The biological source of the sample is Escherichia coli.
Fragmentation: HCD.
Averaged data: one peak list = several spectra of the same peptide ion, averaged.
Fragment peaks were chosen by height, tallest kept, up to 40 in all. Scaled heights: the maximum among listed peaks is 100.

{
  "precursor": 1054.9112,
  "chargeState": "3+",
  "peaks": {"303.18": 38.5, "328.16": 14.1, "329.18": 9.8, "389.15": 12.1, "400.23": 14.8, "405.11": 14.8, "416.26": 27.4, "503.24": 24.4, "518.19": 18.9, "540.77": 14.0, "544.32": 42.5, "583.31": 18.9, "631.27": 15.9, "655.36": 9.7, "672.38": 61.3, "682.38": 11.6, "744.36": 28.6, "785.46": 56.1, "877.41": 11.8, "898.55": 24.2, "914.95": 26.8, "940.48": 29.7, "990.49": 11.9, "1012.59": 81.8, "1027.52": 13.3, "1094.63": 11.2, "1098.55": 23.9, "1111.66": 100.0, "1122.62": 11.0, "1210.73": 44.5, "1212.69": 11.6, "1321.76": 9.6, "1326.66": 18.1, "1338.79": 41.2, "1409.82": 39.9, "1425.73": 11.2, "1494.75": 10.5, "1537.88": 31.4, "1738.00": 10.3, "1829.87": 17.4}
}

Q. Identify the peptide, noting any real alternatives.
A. LIIC[+57.0215]DEPVSALDVSIQAQVVNLLQQLQR (0.99)

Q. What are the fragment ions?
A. 303.18: y_2; 328.16: internal QAQ; 329.18: internal SIQ; 389.15: internal IC[+57.0215]D; 400.23: internal SIQA; 405.11: internal C[+57.0215]DE; 416.26: y_3; 518.19: internal IC[+57.0215]DE; 544.32: y_4; 583.31: internal PVSALD; 655.36: y_5-NH3; 672.38: y_5; 744.36: b_6; 785.46: y_6; 898.55: y_7; 940.48: b_8; 1012.59: y_8; 1027.52: b_9; 1094.63: y_9-NH3; 1098.55: b_10; 1111.66: y_9; 1210.73: y_10; 1321.76: y_11-NH3; 1326.66: b_12; 1338.79: y_11; 1409.82: y_12; 1425.73: b_13; 1494.75: b_14-H2O; 1537.88: y_13; 1738.00: y_15

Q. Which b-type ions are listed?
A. b6, b8, b9, b10, b12 and b13.

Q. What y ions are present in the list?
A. y2, y3, y4, y5, y6, y7, y8, y9, y10, y11, y12, y13 and y15.

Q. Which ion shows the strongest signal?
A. That peak, m/z 1111.66, is y_9: the last 9 residues (VNLLQQLQR), charge 1+.

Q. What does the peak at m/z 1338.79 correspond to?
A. The ion at m/z 1338.79 is y_11, corresponding to the last 11 residues (QVVNLLQQLQR), charge 1+.